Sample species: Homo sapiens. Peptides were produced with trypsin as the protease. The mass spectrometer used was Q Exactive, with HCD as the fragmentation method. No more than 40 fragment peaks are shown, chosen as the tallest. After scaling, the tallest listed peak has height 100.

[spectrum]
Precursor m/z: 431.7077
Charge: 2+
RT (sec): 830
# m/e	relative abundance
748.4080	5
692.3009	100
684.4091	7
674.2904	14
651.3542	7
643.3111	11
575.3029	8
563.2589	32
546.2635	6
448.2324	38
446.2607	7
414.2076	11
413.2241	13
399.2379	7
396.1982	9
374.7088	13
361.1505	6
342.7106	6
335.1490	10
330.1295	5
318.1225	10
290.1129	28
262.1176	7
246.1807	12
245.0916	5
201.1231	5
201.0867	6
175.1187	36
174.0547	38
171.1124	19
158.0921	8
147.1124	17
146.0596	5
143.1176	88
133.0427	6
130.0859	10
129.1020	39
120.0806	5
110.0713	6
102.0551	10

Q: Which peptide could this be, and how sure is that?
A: AVEDLC(+57.02)R, probability 0.98

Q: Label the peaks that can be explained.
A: 102.0551 immonium E; 133.0427 immonium C(cam); 143.1176 a(2); 158.0921 y(1)-NH3; 171.1124 b(2); 175.1187 y(1); 318.1225 y(2)-NH3; 335.1490 y(2); 448.2324 y(3); 563.2589 y(4); 674.2904 y(5)-H2O; 692.3009 y(5)